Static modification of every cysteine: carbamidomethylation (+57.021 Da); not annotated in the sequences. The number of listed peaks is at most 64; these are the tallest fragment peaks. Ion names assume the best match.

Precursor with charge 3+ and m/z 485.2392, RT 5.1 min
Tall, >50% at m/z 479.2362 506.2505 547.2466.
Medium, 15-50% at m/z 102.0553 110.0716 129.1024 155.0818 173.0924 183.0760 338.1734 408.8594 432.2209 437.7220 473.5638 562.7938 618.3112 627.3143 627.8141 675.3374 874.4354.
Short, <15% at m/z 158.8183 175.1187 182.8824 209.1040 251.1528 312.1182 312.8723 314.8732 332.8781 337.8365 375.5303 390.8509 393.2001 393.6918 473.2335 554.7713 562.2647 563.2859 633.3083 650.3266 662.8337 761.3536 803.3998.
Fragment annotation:
175.1187  y1+
432.2209  y3+
547.2466  y4+
675.3374  y5+
338.1734  y5++
803.3998  y6+
874.4354  y7+
437.7220  y7++
506.2505  y8++
562.7938  y9++
375.5303  y9+++
627.3143  y10++
662.8337  y11++
393.2001  y6-H2O++
393.6918  y6-NH3++
618.3112  y10-H2O++
183.0760  b2-H2O+
312.1182  b3-H2O+
562.2647  b5-H2O+
761.3536  b7-H2O+
102.0553  a1+
173.0924  a2+
479.2362  prec-H2O+++
209.1040  int. HA
110.0716  Imm-H
627.8141  y10++ isotope
Candidate: EAELHAQKDQER
Estimated probability: 99%
Molecular formula: C59H96N20O23
Theoretical neutral mass: 1452.6957 Da
Explained intensity: 75%
Backbone bonds with an ion: 10 of 11
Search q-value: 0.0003
Residues whose order the peaks leave open: Q10-E11

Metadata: Proteins were proteolysed with trypsin. The measurements were made on Q Exactive HF.